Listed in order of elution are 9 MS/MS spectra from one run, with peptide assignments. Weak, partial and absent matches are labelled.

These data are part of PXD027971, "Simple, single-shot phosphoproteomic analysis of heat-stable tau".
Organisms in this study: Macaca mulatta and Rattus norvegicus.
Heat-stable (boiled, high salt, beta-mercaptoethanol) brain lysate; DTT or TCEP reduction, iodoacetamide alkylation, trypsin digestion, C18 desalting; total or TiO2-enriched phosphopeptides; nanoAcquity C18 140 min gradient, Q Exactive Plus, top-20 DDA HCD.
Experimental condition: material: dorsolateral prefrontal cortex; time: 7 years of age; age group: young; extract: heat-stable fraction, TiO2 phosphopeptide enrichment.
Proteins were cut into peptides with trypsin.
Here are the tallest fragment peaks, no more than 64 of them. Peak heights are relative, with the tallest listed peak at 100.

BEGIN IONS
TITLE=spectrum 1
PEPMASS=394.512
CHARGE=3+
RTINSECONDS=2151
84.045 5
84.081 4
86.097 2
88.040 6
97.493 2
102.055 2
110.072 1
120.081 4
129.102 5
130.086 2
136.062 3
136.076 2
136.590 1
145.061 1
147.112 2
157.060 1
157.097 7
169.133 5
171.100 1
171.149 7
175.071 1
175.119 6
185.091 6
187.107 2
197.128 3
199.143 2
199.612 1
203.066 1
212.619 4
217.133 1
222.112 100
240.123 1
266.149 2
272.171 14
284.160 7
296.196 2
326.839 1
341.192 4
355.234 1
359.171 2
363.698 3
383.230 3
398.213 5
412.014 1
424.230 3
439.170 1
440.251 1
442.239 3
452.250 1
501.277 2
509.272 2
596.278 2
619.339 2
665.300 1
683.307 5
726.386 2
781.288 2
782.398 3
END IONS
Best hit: SPVVSGDTS(+79.97)PR, 0.99
Assigned peaks:
y1 +R: 175.119
y2 +P: 272.171
y2^2: 136.590
y3 +S(+79.97): 439.170
b2 +SP: 185.091
b3 +V: 284.160
b4 +V: 383.230
y3-98: 341.192
y3-98^2: 171.100
y4-98: 442.239
y7-18: 781.288
b3-18: 266.149
b5-18: 452.250
b6-18: 509.272
a2: 157.097
a4: 355.234
int. PVV: 296.196
int. PVVSG: 440.251
Imm-D: 88.040

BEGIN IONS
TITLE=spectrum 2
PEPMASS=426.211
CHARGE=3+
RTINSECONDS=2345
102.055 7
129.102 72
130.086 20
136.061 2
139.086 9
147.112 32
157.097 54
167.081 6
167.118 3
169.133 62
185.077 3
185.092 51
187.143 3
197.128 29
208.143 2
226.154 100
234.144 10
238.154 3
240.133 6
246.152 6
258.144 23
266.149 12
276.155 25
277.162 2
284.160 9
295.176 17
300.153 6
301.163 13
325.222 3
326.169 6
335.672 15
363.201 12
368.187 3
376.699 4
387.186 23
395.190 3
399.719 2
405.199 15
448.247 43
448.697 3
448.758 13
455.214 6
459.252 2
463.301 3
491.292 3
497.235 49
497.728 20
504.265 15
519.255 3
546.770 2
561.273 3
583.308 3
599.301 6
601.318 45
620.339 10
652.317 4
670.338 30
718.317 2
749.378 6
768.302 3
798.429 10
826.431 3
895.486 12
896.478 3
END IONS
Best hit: SPVPKS(+79.97)PVEEK, 0.99
Assigned peaks:
y1 +K: 147.112
y2 +E: 276.155
y3 +E: 405.199
y4 +V: 504.265
y5 +P: 601.318
y5^2: 301.163
y8^2 +PKS(+79.97): 497.235
y9^2 +V: 546.770
b2 +SP: 185.092
b3 +V: 284.160
b7^2: 387.186
y1-18: 129.102
y1-17: 130.086
y2-18: 258.144
y5-18: 583.308
y6-98: 670.338
y6-98^2: 335.672
y7-98: 798.429
y7-98^2: 399.719
y8-98: 895.486
y8-98^2: 448.247
b2-18: 167.081
b3-18: 266.149
b4-18: 363.201
b5-18: 491.292
b5-18^2: 246.152
a2: 157.097
int. PV-28: 169.133
int. PV: 197.128
int. PK: 226.154
int. VPK: 325.222
int. PVE: 326.169
int. PVEE: 455.214
int. PKS(+79.97)PVE: 718.317
Imm-E: 102.055

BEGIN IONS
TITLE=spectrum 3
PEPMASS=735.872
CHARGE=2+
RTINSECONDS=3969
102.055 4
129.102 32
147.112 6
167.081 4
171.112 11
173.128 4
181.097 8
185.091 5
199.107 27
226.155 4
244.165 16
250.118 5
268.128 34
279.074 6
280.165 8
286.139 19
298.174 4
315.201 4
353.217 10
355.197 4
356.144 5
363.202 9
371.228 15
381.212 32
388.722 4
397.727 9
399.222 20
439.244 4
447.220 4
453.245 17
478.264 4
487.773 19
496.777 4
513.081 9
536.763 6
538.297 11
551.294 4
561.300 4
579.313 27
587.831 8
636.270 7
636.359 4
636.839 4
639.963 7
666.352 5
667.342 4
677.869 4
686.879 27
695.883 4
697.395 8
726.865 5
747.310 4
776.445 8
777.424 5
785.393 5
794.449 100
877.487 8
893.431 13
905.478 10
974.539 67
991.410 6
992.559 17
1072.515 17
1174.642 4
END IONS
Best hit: TPSLPT(+79.97)PPAREPK, 0.99
Assigned peaks:
y1 +K: 147.112
y2 +P: 244.165
y6: 697.395
y7 +P: 794.449
y7^2: 397.727
y9 +PT(+79.97): 1072.515
y9^2: 536.763
b2 +TP: 199.107
b3 +S: 286.139
b4 +L: 399.222
y1-18: 129.102
y2-18: 226.155
y3-18: 355.197
y7-18: 776.445
y7-17: 777.424
y7-18^2: 388.722
y8-98: 877.487
y8-98^2: 439.244
y9-98: 974.539
y9-98^2: 487.773
y11-98^2: 587.831
y12-98^2: 636.359
b2-18: 181.097
b3-18: 268.128
b4-18: 381.212
b5-18: 478.264
b6-98: 579.313
a2: 171.112
a4: 371.228
parent-98^2: 686.879
parent-18^2: 726.865
int. PS-18: 167.081
int. PS: 185.091
int. PT(+79.97): 279.074
int. PSL-18: 280.165
int. PSL: 298.174
int. PPARE: 551.294
Imm-E: 102.055

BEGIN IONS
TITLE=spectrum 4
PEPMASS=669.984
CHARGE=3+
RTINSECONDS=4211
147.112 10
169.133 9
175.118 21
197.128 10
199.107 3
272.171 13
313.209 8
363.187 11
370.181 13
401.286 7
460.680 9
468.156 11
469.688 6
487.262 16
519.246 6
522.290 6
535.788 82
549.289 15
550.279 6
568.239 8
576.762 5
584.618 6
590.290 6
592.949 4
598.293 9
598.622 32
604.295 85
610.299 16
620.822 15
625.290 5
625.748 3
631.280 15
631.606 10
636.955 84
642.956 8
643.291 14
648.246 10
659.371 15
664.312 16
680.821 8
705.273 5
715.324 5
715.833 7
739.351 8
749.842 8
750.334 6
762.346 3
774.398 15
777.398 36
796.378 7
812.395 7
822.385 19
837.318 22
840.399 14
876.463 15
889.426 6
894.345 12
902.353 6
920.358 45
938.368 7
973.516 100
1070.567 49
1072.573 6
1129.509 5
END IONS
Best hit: SGRS(+79.97)PTGNTPPVIDSVSEK, 0.80 or S(+79.97)GRSPTGNTPPVIDSVSEK, 0.15
The fragments leave the site open.
Assigned peaks, taking the likeliest candidate:
y1 +K: 147.112
y3 +SE: 363.187
y5 +SV: 549.289
y6 +D: 664.312
y7 +I: 777.398
y8 +V: 876.463
y9 +P: 973.516
y9^2: 487.262
y10 +P: 1070.567
y10^2: 535.788
b4: 468.156
b8: 837.318
b9 +T: 938.368
b9^2: 469.688
b4-98: 370.181
b6-18: 648.246
b7-18: 705.273
b8-98: 739.351
b9-98: 840.399
b9-18: 920.358
b9-18^2: 460.680
b16-98^2: 774.398
int. PV-28: 169.133
int. PV: 197.128
int. PT: 199.107
int. PPVID: 522.290

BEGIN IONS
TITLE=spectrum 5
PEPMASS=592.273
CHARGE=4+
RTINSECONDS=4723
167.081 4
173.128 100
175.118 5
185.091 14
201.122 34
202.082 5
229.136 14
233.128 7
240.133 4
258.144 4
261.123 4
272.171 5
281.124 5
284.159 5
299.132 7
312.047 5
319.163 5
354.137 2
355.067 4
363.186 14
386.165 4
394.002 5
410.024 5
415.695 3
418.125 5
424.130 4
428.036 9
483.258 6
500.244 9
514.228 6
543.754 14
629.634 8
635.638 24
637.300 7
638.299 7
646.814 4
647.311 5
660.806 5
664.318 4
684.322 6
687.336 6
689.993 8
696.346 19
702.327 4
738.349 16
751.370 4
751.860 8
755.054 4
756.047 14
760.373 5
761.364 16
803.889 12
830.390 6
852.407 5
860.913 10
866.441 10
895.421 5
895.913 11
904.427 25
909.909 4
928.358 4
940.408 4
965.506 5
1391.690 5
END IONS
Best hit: SLYPSNSQVS(+79.97)EEVKTHHSEK, 0.99
Assigned peaks:
y3 +SEK: 363.186
y4 +H: 500.244
y5 +H: 637.300
y6 +T: 738.349
y7 +K: 866.441
y8 +V: 965.506
y8^2: 483.258
y15^2: 909.909
b2 +SL: 201.122
y2-18: 258.144
y11-98^2: 646.814
y12-98: 1391.690
y12-98^2: 696.346
y13-98^2: 760.373
y14-98^2: 803.889
y15-98^2: 860.913
y16-98^2: 904.427
a2: 173.128
int. PS-18: 167.081
int. PS: 185.091
int. SN: 202.082
int. YP-28: 233.128
int. YP: 261.123
int. PSN-18: 281.124
int. PSN: 299.132
int. HSE: 354.137
int. PSNS: 386.165
y11-98^2 M+1: 647.311

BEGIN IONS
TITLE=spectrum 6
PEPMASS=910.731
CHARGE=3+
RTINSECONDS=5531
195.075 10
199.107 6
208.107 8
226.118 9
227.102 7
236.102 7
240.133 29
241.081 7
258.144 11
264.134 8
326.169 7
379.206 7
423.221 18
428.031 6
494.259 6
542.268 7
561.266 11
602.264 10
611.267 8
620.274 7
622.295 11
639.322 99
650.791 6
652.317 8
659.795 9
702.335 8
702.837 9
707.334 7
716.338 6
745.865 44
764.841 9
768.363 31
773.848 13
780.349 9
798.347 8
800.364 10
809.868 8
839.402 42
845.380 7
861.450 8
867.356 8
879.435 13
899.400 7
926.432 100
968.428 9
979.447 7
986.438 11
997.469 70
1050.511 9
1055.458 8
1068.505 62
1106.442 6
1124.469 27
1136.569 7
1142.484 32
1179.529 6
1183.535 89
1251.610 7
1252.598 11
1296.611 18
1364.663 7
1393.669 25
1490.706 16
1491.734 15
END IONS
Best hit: EKTAAC(+57.02)HTSSS(+79.97)PPIDAASAEPYGFR, 0.65 or EKTAAC(+57.02)HTSS(+79.97)SPPIDAASAEPYGFR, 0.20 or EKTAAC(+57.02)HTS(+79.97)SSPPIDAASAEPYGFR, 0.10
The fragments leave the site open.
Assigned peaks, taking the likeliest candidate:
y3 +GFR: 379.206
y4 +Y: 542.268
y5 +P: 639.322
y6 +E: 768.363
y7 +A: 839.402
y8 +S: 926.432
y9 +A: 997.469
y10 +A: 1068.505
y11 +D: 1183.535
y12 +I: 1296.611
y13 +P: 1393.669
y14 +P: 1490.706
y14^2: 745.865
b2 +EK: 258.144
b7: 798.347
b8 +T: 899.400
b9 +S: 986.438
b16^2: 867.356
y5-17: 622.295
b2-18: 240.133
b7-18: 780.349
b9-18: 968.428
b10-18: 1055.458
b11-98: 1142.484
b12-98^2: 620.274
int. EP-28: 199.107
int. EP: 227.102
int. PID: 326.169
int. PPID: 423.221
int. PPIDA: 494.259

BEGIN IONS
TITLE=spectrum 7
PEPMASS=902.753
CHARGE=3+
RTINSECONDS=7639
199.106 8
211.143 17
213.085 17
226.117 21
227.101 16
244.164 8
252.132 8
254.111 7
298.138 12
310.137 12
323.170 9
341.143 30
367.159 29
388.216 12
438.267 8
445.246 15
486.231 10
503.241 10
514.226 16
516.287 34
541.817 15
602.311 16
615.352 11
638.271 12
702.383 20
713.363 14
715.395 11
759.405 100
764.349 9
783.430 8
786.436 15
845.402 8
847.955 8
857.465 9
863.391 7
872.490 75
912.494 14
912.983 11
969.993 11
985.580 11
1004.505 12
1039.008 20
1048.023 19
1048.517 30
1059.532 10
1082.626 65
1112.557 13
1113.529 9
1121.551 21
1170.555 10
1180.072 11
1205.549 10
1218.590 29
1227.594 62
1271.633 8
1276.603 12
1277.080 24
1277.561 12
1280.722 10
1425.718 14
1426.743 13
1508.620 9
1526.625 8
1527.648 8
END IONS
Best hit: GPPDFSS(+79.97)DEEREPTPILGSVAAAAGR, 0.90 or GPPDFS(+79.97)SDEEREPTPILGSVAAAAGR, 0.05
The fragments leave the site open.
Assigned peaks, taking the likeliest candidate:
y5: 445.246
y6 +A: 516.287
y7 +V: 615.352
y8 +S: 702.383
y9 +G: 759.405
y10 +L: 872.490
y11 +I: 985.580
y12 +P: 1082.626
y12^2: 541.817
y14 +PT: 1280.722
y16^2 +RE: 783.430
y17^2 +E: 847.955
y19^2 +DE: 969.993
y22^2 +FSS(+79.97): 1170.555
b3 +GPP: 252.132
b4 +D: 367.159
b5 +F: 514.226
y20-98^2: 1004.505
y21-98^2: 1048.023
y22-98^2: 1121.551
y24-98^2: 1227.594
b14-98: 1526.625
a5: 486.231
int. PT: 199.106
int. PI: 211.143
int. PD: 213.085
int. EP: 227.101
int. PPD: 310.137
y21-98^2 M+1: 1048.517

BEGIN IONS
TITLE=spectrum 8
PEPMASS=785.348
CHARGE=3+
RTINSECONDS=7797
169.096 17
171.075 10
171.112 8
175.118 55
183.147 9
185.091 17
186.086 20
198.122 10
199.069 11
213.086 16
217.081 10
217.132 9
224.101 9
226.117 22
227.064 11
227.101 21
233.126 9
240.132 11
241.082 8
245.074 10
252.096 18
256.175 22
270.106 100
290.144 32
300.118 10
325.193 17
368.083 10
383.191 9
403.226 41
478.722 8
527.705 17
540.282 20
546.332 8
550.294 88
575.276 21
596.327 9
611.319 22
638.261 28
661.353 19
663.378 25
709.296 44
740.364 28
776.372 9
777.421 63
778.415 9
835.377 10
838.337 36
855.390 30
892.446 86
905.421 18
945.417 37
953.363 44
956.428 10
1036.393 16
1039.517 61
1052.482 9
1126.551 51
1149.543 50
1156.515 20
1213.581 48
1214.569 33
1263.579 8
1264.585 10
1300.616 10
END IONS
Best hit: RVS(+79.97)SQAEDTSSSFDNLFIDR, 0.75 or RVSS(+79.97)QAEDTSSSFDNLFIDR, 0.20
The fragments leave the site open.
Assigned peaks, taking the likeliest candidate:
y1 +R: 175.118
y2 +D: 290.144
y3 +I: 403.226
y4 +F: 550.294
y5 +L: 663.378
y6 +N: 777.421
y7 +D: 892.446
y8 +F: 1039.517
y9 +S: 1126.551
y10 +S: 1213.581
y11 +S: 1300.616
b2 +RV: 256.175
b5 +S(+79.97)SQ: 638.261
b6 +A: 709.296
b7 +E: 838.337
b8 +D: 953.363
b9^2 +T: 527.705
b3-98: 325.193
b5-98: 540.282
b6-98: 611.319
b7-98: 740.364
b8-98: 855.390
b9-98: 956.428
b9-18: 1036.393
b9-98^2: 478.722
int. DT-18: 199.069
int. DT: 217.081
int. ED-18: 227.064
int. ED: 245.074

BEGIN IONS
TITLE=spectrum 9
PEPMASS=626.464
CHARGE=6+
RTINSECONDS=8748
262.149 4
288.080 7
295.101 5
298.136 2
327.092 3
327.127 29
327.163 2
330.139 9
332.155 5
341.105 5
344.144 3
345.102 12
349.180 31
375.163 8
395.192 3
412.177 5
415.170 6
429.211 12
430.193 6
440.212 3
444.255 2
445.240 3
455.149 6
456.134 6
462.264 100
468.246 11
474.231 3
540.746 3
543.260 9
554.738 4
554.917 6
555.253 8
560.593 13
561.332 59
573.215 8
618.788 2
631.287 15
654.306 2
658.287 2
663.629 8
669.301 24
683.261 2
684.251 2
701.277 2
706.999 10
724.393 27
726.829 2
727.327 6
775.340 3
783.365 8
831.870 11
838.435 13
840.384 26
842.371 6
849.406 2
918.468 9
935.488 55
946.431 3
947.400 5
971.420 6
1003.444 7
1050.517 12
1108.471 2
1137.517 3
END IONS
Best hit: HGGYKPSDEHKTDLNPDNLQGGDDLDPNYVLSSR, 0.99
Assigned peaks:
y2 +SR: 262.149
y3 +S: 349.180
y4 +L: 462.264
y5 +V: 561.332
y6 +Y: 724.393
y7 +N: 838.435
y8 +P: 935.488
y8^2: 468.246
y9 +D: 1050.517
b4: 415.170
b5 +K: 543.260
b8 +PSD: 842.371
b9 +E: 971.420
b10 +H: 1108.471
b10^2: 554.738
b11^2 +K: 618.788
b13^2 +TD: 726.829
b14^2 +L: 783.365
b15^2 +N: 840.384
b15^3: 560.593
b17^2 +PD: 946.431
b17^3: 631.287
b18^2 +N: 1003.444
b18^3: 669.301
b19^3 +L: 706.999
y3-17: 332.155
y4-18: 444.255
y4-17: 445.240
y8-17: 918.468
b15-17^2: 831.870
int. GDD: 288.080
int. NPD: 327.127
int. DDL: 344.144
int. GGDD: 345.102
int. PNY: 375.163
int. DLNP: 440.212
int. PNYV: 474.231